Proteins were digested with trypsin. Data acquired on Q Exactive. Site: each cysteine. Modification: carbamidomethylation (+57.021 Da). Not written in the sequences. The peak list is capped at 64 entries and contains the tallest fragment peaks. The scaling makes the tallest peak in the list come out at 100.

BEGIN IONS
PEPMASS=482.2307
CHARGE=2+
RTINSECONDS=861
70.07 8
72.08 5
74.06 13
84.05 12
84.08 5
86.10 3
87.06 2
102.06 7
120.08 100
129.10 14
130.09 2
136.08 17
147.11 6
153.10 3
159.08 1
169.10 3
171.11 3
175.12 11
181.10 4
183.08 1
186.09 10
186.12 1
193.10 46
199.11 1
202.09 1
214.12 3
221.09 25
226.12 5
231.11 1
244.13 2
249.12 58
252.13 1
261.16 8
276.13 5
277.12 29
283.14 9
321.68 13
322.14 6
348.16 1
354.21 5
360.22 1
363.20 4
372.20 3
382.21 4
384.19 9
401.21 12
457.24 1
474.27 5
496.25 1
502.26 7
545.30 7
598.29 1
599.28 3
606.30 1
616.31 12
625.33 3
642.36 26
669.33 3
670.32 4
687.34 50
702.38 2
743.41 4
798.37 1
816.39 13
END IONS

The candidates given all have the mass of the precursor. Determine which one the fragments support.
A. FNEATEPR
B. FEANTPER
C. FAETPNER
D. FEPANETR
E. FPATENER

The answer is FEANTPER, option B. b and y ions matched in the spectrum: 4 for A, 8 for B, 4 for C, 4 for D and 2 for E.

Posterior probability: 0.99
Annotated peaks: 175.12 is y1, 401.21 is y3, 502.26 is y4, 616.31 is y5, 687.34 is y6, 816.39 is y7, 277.12 is b2, 348.16 is b3, 384.19 is y3-NH3, 598.29 is y5-H2O, 599.28 is y5-NH3, 669.33 is y6-H2O, 670.32 is y6-NH3, 798.37 is y7-H2O, 249.12 is a2, 171.11 is internal TP-CO, 181.10 is internal TP-H2O, 199.11 is internal TP, 70.07 is imm(P), 74.06 is imm(T), 84.05 is imm(E-H2O), 87.06 is imm(N), 102.06 is imm(E), 120.08 is imm(F)
Probably co-isolated: GYTPANVNK (2+), giving 147.11 is y1, 221.09 is b2, 261.16 is y2, 322.14 is b3, 360.22 is y3, 474.27 is y4, 545.30 is y5, 642.36 is y6, 743.41 is y7